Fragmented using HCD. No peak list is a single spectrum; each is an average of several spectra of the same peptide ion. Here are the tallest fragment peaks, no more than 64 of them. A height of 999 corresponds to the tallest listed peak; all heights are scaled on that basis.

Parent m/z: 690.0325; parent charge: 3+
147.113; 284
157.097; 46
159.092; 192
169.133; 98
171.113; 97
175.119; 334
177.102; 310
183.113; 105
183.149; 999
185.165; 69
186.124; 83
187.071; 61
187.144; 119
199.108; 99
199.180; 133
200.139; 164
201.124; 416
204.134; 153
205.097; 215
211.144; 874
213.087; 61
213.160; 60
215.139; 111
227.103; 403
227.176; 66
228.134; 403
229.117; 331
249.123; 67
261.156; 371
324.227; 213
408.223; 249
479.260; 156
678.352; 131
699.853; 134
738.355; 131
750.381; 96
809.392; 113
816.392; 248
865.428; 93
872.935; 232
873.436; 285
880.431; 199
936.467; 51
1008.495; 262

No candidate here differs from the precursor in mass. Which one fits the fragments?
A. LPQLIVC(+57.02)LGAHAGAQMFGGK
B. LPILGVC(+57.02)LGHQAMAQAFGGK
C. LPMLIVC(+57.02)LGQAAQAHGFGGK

Option B, LPILGVC(+57.02)LGHQAMAQAFGGK. Matched fragment ions of the b and y series: 7 for A, 14 for B and 5 for C.

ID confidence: 0.99
Peak annotations:
y1	147.113
int GV	157.097
int LG	171.113
int FG-28	177.102
a2	183.149
y2-18	186.124
int IL-28	199.180
y2	204.134
int FG	205.097
b2	211.144
int IL	227.176
y3	261.156
b3	324.227
y4	408.223
y5	479.260
y7	678.352
y14(2+)	738.355
y8	809.392
y16(2+)	816.392
y17(2+)	872.935
y17(2+) isotope	873.436
y9	880.431
y10	1008.495